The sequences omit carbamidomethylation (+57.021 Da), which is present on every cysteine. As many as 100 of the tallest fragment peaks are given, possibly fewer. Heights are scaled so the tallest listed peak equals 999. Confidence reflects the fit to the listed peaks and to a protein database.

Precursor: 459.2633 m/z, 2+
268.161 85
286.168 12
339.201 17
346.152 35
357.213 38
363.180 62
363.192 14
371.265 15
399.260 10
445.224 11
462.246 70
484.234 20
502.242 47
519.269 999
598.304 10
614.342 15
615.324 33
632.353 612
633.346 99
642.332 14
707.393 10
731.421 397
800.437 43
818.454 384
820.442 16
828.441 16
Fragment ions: 363.180 [y3] | 462.246 [y4] | 519.269 [y5] | 632.353 [y6] | 731.421 [y7] | 818.454 [y8] | 399.260 [b4] | 346.152 [y3-NH3] | 445.224 [y4-NH3] | 502.242 [y5-NH3] | 615.324 [y6-NH3] | 800.437 [y8-H2O] | 371.265 [a4] | 357.213 [internal SVIG]
First choice: VSVIGVGMR
ID confidence: 99%
Modifications: none
Intensity explained: 89%
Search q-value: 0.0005
Source protein: Aspartokinase (CCNA_00886, A0A0H3C6R1)
Location: 352-360
Taxon: Caulobacter vibrioides
Precursor neutral mass: 916.512 Da

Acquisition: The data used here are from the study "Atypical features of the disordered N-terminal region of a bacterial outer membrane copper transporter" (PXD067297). The origin of the sample is Caulobacter vibrioides NA1000. Recorded for this sample: strain: NA1000; medium: PYE. Proteins were digested with trypsin. Which instrument? timsTOF Pro.